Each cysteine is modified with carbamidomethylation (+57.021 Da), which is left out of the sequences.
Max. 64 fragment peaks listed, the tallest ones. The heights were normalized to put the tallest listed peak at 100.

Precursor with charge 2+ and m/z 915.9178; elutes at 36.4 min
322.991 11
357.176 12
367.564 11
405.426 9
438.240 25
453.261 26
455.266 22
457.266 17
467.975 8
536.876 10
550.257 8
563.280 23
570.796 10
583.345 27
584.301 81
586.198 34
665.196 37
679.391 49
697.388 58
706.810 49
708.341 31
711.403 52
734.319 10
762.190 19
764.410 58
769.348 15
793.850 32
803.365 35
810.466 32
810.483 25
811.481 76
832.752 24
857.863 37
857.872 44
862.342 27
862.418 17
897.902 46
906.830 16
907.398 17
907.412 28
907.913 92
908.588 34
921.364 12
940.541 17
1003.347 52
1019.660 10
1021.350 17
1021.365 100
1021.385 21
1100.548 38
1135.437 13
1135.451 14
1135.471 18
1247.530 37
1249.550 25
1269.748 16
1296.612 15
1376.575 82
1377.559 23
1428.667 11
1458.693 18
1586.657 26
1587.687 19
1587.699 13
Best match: VQQVELICEY[Phospho]NDLK (fairly confident)
PTMs: phosphorylation on Y10 | Formula: C76H124N19O29PS | Monoisotopic mass: 1829.8271 Da | Mass error: -3.3 ppm | Intensity explained: 28% | Cleavages seen: 4 of 13 | Protein: Putative E3 ubiquitin-protein ligase UBR7 (UBR7, Q8N806) | Position in protein: 367-380 | Protein's organism: Homo sapiens | Precursor neutral mass: 1829.821 Da | Residues the ladder does not order: V1-V4, C8-K14
Assigned peaks: 1021.365 (y7); 1376.575 (y10); 584.301 (b5); 697.388 (b6); 1003.347 (y7-H2O); 857.872 (y13-NH3 2+); 1247.530 (y9); 810.466 (b7); 907.412 (parent-NH3 2+); 357.176 (int. QVE)

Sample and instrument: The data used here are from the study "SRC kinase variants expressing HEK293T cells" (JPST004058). Derived from Homo sapiens. The protease here was trypsin.